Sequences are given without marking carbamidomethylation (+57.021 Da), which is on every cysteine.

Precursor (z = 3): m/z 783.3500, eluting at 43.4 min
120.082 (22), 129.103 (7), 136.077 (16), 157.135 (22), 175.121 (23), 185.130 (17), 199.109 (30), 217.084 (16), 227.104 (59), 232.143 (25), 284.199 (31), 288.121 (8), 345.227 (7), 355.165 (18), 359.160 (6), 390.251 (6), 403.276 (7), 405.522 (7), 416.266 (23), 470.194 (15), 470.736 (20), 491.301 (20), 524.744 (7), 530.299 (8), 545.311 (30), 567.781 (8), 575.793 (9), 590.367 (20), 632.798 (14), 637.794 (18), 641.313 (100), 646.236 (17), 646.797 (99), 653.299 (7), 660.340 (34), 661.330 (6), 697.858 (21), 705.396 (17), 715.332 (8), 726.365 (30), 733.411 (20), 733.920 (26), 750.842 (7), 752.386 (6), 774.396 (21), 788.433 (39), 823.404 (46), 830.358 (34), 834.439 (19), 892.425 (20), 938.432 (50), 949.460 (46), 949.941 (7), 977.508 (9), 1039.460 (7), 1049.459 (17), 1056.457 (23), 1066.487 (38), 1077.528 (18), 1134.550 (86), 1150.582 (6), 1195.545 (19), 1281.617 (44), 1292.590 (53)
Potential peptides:
1. AISEANEDPEPEQDYDEALGR, 99%
Mods: none
Precursor error: +8.2 ppm
Share of listed intensity explained: 50%
Protein's organism: Homo sapiens
Observed mass: 2347.028 Da
Order taken from the database: A1-I2, S3-E7, P9-E10
Annotation:
175.121 → y1
232.143 → y2
345.227 → y3
416.266 → y4
545.311 → y5
660.340 → y6
823.404 → y7
938.432 → y8
1066.487 → y9
1195.545 → y10
1292.590 → y11
646.797 → y11++
185.130 → b2
715.332 → b7
830.358 → b8
1056.457 → b10
1049.459 → y9-NH3
524.744 → y9-H2O++
637.794 → y11-H2O++
750.842 → y13-H2O++
157.135 → a2
199.109 → internal PE-CO
217.084 → internal SE
227.104 → internal PE
288.121 → internal SEA
355.165 → internal PEQ
470.194 → internal PEQD
136.077 → Y immonium

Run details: Source organism: Homo sapiens. Enzymatic digestion was performed using trypsin. Fragmentation technique: HCD.